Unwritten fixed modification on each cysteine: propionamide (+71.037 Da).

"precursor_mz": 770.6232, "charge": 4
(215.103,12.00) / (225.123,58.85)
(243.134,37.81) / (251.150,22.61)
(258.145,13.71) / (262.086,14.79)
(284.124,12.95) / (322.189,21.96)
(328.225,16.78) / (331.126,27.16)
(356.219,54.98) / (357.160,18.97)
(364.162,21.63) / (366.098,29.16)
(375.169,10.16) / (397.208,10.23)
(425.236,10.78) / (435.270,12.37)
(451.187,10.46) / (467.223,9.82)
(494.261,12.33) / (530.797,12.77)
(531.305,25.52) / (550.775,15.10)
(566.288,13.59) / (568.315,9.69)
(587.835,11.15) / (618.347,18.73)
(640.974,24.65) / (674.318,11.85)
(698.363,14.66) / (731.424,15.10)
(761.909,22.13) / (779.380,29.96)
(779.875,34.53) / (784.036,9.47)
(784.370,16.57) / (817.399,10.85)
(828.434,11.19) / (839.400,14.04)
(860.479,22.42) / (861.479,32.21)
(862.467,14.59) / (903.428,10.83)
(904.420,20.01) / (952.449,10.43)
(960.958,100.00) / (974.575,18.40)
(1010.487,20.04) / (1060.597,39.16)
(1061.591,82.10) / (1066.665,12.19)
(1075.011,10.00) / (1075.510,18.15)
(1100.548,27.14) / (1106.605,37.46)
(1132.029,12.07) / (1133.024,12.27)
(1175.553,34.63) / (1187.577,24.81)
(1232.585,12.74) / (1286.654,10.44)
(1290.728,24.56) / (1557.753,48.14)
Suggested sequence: [Acetyl]-SLICSISNEVPEHPCVSPVSNHVYER
Estimated probability: 99%
Chemical formula: C132H207N37O44S2; Calculated mass: 3078.4539 Da; Explained intensity: 56%; Backbone bonds with an ion: 15 of 25; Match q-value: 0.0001; From protein: Pre-mRNA-processing factor 19 (PRPF19, Q9UMS4); Protein positions: 2-27; Precursor neutral mass: 3078.464 Da; Order taken from the database: S1-L2, C4-I6, P11-H13, P14-C15, P18-V19, N21-H22, Y24-R26
Peak annotations:
(215.103,12.00) ? / (225.123,58.85) b2-H2O
(243.134,37.81) b2 / (251.150,22.61) ?
(258.145,13.71) ? / (262.086,14.79) internal-CS
(284.124,12.95) ? / (322.189,21.96) ?
(328.225,16.78) a3 / (331.126,27.16) internal-SNE
(356.219,54.98) b3 / (357.160,18.97) internal-ICS-H2O
(364.162,21.63) internal-PEH / (366.098,29.16) ?
(375.169,10.16) internal-ICS / (397.208,10.23) ?
(425.236,10.78) ? / (435.270,12.37) ?
(451.187,10.46) ? / (467.223,9.82) y3
(494.261,12.33) ? / (530.797,12.77) ?
(531.305,25.52) ? / (550.775,15.10) y9 2+
(566.288,13.59) y4 / (568.315,9.69) ?
(587.835,11.15) ? / (618.347,18.73) ?
(640.974,24.65) y16 3+ / (674.318,11.85) ?
(698.363,14.66) ? / (731.424,15.10) ?
(761.909,22.13) ? / (779.380,29.96) y13 2+
(779.875,34.53) y13 2+ isotope / (784.036,9.47) y20 3+
(784.370,16.57) y20 3+ isotope / (817.399,10.85) b7
(828.434,11.19) ? / (839.400,14.04) y14-NH3 2+
(860.479,22.42) ? / (861.479,32.21) ?
(862.467,14.59) ? / (903.428,10.83) y15-H2O 2+
(904.420,20.01) y7 / (952.449,10.43) y16-NH3 2+
(960.958,100.00) y16 2+ / (974.575,18.40) ?
(1010.487,20.04) y17 2+ / (1060.597,39.16) ?
(1061.591,82.10) ? / (1066.665,12.19) ?
(1075.011,10.00) y18 2+ / (1075.510,18.15) y18 2+ isotope
(1100.548,27.14) y9 / (1106.605,37.46) ?
(1132.029,12.07) b20 2+ / (1133.024,12.27) ?
(1175.553,34.63) y20 2+ / (1187.577,24.81) y10
(1232.585,12.74) ? / (1286.654,10.44) y11
(1290.728,24.56) ? / (1557.753,48.14) y13

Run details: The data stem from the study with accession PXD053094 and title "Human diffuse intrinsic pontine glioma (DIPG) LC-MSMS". Organism of origin: Homo sapiens. Recorded for this sample: material: anti-Flag immunoprecipitate from whole-cell lysate; extract: Flag affinity pull-down, SDS-PAGE gel bands. Protease for the digest: trypsin. Instrument = Q Exactive HF; fragmentation = HCD.